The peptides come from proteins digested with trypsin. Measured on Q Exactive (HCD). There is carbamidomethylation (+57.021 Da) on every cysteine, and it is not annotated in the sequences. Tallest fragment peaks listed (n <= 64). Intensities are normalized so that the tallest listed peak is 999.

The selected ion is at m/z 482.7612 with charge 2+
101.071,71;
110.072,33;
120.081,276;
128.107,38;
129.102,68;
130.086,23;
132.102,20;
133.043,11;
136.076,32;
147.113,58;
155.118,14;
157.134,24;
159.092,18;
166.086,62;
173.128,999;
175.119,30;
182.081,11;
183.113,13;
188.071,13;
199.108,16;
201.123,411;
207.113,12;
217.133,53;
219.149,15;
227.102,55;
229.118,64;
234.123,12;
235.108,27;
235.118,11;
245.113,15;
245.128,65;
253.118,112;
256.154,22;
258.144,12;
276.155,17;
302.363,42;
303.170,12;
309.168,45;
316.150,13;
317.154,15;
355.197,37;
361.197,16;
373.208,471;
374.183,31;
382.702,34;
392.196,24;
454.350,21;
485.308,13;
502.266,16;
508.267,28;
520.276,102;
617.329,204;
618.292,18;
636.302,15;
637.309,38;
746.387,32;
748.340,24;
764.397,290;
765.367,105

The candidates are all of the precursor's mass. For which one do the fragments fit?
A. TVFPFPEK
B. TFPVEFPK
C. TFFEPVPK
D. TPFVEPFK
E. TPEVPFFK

The answer is A. A count of matched b and y ions gives 9 for A, 2 for B, 1 for C, 3 for D and 2 for E.

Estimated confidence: almost certain, 99%
Identified fragments:
| m/z | ion |
|---|---|
| 120.081 | immonium F |
| 129.102 | y1-H2O |
| 130.086 | y1-NH3 |
| 147.113 | y1 |
| 173.128 | a2 |
| 183.113 | b2-H2O |
| 199.108 | PE-CO internal |
| 201.123 | b2 |
| 217.133 | FP-CO internal |
| 227.102 | PE internal |
| 245.128 | FP internal |
| 258.144 | y2-H2O |
| 276.155 | y2 |
| 309.168 | y5++ |
| 355.197 | y3-H2O |
| 373.208 | y3 |
| 382.702 | y6++ |
| 392.196 | FPF internal |
| 502.266 | y4-H2O |
| 520.276 | y4 |
| 617.329 | y5 |
| 746.387 | y6-H2O |
| 764.397 | y6 |